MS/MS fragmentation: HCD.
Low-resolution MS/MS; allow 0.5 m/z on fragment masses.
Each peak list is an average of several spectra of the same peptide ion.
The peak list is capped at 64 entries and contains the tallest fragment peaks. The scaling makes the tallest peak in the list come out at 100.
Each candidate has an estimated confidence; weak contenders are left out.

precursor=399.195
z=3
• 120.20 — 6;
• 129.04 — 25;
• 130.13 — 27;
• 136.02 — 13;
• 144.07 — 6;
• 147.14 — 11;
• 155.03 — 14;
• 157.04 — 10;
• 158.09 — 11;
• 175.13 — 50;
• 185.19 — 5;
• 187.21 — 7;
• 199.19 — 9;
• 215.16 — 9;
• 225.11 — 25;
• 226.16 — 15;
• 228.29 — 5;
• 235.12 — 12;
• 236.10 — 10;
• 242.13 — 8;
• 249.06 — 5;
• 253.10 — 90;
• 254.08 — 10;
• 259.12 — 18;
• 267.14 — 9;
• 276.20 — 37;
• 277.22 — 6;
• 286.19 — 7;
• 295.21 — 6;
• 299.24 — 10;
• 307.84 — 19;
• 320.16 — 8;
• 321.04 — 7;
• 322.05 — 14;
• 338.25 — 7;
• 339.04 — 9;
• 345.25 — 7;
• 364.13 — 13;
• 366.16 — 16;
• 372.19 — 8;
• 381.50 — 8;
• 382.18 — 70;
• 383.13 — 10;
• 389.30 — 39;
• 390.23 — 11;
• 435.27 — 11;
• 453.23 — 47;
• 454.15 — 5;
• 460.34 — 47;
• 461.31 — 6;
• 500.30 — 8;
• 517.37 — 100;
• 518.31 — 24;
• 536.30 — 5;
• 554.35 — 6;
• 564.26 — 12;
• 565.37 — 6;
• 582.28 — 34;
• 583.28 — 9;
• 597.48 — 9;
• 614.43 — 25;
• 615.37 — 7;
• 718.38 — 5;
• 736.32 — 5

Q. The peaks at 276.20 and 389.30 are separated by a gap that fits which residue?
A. The residue matching the gap of 113.10 is leucine or isoleucine (L/I), residue mass 113.08.

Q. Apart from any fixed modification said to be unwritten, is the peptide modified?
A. Nope.

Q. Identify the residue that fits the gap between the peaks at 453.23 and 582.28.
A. They sit 129.05 apart, and that matches glutamate (E) (residue mass 129.04).

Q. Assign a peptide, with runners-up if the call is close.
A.
- DHEAEPGALTR (99%)

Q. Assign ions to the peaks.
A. 158.09 = y1-NH3, 175.13 = y1, 225.11 = a2, 235.12 = b2-H2O, 253.10 = b2, 259.12 = y5^2 or y2-NH3, 276.20 = y2, 307.84 = y6^2, 364.13 = b3-H2O, 382.18 = b3, 383.13 = b3 M+1, 389.30 = y3, 390.23 = y3 M+1, 453.23 = b4, 454.15 = b4 M+1, 460.34 = y4, 461.31 = y4 M+1, 500.30 = y5-NH3, 517.37 = y5, 518.31 = y5 M+1, 564.26 = b5-H2O, 565.37 = b5-H2O M+1, 582.28 = b5, 583.28 = b5 M+1, 614.43 = y6, 615.37 = y6 M+1, 718.38 = b7-H2O, 736.32 = b7

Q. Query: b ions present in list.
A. b2, b3, b4, b5 and b7.

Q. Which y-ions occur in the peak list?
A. y1, y2, y3, y4, y5 and y6.

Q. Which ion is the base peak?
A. The ion y5 accounts for m/z 517.37: the last 5 residues (GALTR), charge 1+.

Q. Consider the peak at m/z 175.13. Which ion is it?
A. The signal at m/z 175.13 is annotated y1: the last residue (R), charge 1+.